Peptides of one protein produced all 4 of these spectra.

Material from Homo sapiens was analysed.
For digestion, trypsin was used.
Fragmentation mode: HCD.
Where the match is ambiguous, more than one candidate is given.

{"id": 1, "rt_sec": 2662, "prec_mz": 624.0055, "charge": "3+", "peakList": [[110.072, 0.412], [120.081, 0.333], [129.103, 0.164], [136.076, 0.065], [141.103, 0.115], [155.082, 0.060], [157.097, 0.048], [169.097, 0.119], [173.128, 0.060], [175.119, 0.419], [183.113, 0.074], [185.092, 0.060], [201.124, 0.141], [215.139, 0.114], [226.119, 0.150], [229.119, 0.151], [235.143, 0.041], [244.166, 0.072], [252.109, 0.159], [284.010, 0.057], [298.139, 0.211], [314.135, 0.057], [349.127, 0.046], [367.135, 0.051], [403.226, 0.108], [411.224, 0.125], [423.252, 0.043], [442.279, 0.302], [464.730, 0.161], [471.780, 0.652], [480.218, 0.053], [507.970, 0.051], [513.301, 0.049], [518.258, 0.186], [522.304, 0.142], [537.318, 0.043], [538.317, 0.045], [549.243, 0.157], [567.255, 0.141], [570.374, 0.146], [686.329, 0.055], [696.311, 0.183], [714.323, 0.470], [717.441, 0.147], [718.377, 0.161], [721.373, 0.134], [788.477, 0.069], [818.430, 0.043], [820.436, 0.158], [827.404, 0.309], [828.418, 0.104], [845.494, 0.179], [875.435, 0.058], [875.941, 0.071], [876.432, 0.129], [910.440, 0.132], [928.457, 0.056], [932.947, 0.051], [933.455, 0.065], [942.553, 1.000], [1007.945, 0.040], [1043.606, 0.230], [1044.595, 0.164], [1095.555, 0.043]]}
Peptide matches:
  HNN[+0.9840]LSFITPGAFKGLPR [0.95]
Interpreted peaks: 110.072 = immonium H, 120.081 = immonium F, 155.082 = int(PG), 173.128 = int(LS-CO), 175.119 = y1, 183.113 = int(LS-H2O), 201.124 = int(LS), 215.139 = int(IT), 226.119 = int(PGA), 229.119 = int(N[+0.9840]L), 252.109 = b2, 349.127 = b3-H2O, 367.135 = b3, 423.252 = y8++, 442.279 = y4, 464.730 = b8++, 471.780 = y9++, 480.218 = b4, 513.301 = y10-H2O++, 522.304 = y10++, 549.243 = b5-H2O, 567.255 = b5, 570.374 = y5, 686.329 = a6, 696.311 = b6-H2O, 714.323 = b6, 717.441 = y6, 788.477 = y7, 827.404 = b7, 845.494 = y8, 910.440 = b8-H2O, 928.457 = b8, 942.553 = y9, 1043.606 = y10

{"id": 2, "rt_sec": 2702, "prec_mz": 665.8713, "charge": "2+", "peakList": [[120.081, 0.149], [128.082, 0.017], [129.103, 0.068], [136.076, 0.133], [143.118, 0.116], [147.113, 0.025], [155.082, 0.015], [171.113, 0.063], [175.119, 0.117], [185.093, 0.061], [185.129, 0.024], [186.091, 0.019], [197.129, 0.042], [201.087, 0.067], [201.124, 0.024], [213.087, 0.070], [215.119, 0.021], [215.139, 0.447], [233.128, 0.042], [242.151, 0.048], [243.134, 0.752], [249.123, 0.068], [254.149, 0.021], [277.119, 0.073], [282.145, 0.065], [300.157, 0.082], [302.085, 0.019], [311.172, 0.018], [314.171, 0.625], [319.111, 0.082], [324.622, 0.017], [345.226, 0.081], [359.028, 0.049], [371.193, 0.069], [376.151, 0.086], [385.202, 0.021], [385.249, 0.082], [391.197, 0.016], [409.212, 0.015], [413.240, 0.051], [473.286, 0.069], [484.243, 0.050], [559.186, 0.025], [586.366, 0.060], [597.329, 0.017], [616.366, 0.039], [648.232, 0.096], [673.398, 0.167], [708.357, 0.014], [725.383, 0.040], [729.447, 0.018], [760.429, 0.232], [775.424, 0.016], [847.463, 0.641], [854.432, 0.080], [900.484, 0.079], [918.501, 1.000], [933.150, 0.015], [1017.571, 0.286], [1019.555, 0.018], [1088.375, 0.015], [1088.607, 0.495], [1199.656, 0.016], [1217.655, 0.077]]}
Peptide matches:
  IEAVASSSLQGLR [0.99]
Interpreted peaks: 143.118 = int(AV-CO), 171.113 = int(AV), 175.119 = y1, 201.087 = int(EA), 201.124 = int(SL), 215.139 = a2, 242.151 = int(LQ), 243.134 = b2, 282.145 = int(EAV-H2O), 300.157 = int(EAV), 314.171 = b3, 345.226 = y3, 371.193 = int(EAVA), 413.240 = b4, 473.286 = y4, 586.366 = y5, 673.398 = y6, 760.429 = y7, 847.463 = y8, 900.484 = y9-H2O, 918.501 = y9, 1017.571 = y10, 1088.607 = y11, 1217.655 = y12

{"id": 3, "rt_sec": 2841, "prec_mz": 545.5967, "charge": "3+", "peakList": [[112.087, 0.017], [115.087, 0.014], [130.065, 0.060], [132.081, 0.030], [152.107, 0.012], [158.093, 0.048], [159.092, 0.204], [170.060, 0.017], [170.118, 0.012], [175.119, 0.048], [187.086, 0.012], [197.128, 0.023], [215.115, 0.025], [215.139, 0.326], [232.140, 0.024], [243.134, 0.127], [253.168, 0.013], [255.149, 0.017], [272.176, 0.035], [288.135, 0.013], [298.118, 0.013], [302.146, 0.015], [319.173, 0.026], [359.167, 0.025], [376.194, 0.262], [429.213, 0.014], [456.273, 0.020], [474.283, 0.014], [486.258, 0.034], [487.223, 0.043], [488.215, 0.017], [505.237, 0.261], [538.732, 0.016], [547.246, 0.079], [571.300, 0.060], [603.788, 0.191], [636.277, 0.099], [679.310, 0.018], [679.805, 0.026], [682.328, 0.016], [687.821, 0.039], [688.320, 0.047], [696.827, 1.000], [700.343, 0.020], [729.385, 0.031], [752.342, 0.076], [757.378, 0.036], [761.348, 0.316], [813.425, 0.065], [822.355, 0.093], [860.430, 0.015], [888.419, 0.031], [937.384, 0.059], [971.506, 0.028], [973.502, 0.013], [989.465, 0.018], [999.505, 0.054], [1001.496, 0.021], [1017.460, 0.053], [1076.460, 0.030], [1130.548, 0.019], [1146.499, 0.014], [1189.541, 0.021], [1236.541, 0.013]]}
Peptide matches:
  LEWLRDWMEGSGR [0.99]
Interpreted peaks: 112.087 = immonium R-NH3, 158.093 = y1-NH3, 159.092 = immonium W, 175.119 = y1, 215.115 = y2-NH3, 215.139 = a2, 232.140 = y2, 243.134 = b2, 302.146 = y3-NH3, 319.173 = y3, 359.167 = y4-NH3, 376.194 = y4, 429.213 = b3, 456.273 = int(WLR), 487.223 = y5-H2O, 488.215 = y5-NH3, 505.237 = y5, 538.732 = y9-NH3++, 547.246 = y9++, 571.300 = int(WLRD), 603.788 = y10++, 636.277 = y6, 687.821 = y11-H2O++, 688.320 = y11-NH3++, 696.827 = y11++, 752.342 = y12-H2O++, 761.348 = y12++, 813.425 = b6, 822.355 = y7, 937.384 = y8, 971.506 = a7, 999.505 = b7, 1076.460 = y9-NH3, 1130.548 = b8, 1189.541 = y10-NH3

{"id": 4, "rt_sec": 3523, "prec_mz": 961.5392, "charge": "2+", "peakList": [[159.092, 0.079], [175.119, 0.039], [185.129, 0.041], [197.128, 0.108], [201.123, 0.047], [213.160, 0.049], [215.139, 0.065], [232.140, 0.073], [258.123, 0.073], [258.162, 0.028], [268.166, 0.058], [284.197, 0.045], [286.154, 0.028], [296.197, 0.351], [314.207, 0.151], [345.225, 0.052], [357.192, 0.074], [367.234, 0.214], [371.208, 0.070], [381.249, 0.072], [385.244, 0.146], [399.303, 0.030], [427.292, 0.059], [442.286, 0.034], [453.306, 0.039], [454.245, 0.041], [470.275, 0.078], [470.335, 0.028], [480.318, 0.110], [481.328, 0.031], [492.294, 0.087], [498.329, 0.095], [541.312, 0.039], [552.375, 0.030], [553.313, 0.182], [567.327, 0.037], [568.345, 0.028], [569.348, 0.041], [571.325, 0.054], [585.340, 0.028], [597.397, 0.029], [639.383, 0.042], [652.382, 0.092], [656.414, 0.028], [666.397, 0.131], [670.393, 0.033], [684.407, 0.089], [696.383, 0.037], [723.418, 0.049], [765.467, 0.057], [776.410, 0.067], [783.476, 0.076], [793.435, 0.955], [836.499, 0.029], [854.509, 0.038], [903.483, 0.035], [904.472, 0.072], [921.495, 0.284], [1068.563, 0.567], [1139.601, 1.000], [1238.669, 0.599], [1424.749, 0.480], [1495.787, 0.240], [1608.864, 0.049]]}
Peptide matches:
  LTVLAWVAFQPGFFLGR [0.99]
Interpreted peaks: 159.092 = immonium W, 175.119 = y1, 185.129 = int(LA), 197.128 = b2-H2O, 201.123 = int(TV), 213.160 = int(VL), 215.139 = b2, 232.140 = y2, 258.123 = int(AW), 258.162 = int(WV-CO), 284.197 = int(VLA), 286.154 = int(WV), 296.197 = b3-H2O, 314.207 = b3, 345.225 = y3, 357.192 = int(AWV), 371.208 = int(LAW), 385.244 = int(TVLA), 427.292 = b4, 470.275 = int(VLAW), 470.335 = a5, 480.318 = b5-H2O, 492.294 = y4, 498.329 = b5, 656.414 = a6, 666.397 = b6-H2O, 684.407 = b6, 696.383 = y6, 765.467 = b7-H2O, 776.410 = y7-NH3, 783.476 = b7, 793.435 = y7, 836.499 = b8-H2O, 854.509 = b8, 904.472 = y8-NH3, 921.495 = y8, 1068.563 = y9, 1139.601 = y10, 1238.669 = y11, 1424.749 = y12, 1495.787 = y13, 1608.864 = y14

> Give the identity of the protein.
Nyctalopin (NYX, Q9GZU5).

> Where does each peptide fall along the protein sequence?
HNNLSFITPGAFKGLPR (90-106), IEAVASSSLQGLR (189-201), LTVLAWVAFQPGFFLGR (309-325), LEWLRDWMEGSGR (339-351).

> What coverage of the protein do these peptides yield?
The peptides cover 60 of the 476 residues, i.e. 13%.